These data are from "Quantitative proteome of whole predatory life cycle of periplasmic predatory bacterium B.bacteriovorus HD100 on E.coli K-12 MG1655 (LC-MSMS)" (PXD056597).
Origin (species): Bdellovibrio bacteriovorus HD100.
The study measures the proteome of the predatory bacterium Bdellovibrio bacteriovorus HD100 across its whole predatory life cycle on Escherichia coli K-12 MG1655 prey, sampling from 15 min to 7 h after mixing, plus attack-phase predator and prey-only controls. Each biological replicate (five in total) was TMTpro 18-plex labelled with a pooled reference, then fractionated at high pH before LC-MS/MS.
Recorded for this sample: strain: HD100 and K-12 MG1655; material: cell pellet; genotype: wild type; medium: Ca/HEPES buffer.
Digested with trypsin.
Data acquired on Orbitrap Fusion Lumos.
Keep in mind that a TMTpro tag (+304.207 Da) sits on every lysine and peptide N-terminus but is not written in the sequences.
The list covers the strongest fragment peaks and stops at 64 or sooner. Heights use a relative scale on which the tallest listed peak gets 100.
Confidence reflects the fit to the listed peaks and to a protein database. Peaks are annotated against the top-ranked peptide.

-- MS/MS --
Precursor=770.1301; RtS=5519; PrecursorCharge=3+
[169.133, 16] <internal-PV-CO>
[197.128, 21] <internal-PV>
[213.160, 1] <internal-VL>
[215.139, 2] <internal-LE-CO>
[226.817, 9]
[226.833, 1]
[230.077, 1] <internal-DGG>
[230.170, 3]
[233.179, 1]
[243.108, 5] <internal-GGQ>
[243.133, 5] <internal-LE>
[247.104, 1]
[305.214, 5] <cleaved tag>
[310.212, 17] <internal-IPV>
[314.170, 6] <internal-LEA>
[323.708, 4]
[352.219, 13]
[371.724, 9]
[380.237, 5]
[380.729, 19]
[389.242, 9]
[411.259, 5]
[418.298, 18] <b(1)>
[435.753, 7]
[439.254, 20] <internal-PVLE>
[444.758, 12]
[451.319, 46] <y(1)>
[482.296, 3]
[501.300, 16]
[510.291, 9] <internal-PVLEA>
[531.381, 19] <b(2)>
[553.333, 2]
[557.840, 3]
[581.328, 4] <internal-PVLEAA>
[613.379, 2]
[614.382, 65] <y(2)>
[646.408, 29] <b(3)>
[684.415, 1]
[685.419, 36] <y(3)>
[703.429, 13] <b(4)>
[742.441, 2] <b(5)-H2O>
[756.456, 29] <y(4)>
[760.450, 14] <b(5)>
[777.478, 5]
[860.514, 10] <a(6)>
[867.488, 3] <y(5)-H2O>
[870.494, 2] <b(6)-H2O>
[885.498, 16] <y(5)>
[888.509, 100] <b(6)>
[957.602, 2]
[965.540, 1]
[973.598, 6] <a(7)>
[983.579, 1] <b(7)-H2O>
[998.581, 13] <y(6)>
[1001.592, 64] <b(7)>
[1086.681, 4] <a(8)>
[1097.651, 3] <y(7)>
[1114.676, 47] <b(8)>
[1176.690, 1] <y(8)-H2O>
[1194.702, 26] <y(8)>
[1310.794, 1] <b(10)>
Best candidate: LLDGGQLIPVLEAAYK
P(correct): 99%
Alternative assignments: none found
Modified residues: only the fixed ones | Elemental formula: C95[13C]14H180N20[15N]4O29 | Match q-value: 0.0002 | Taxon: Bdellovibrio bacteriovorus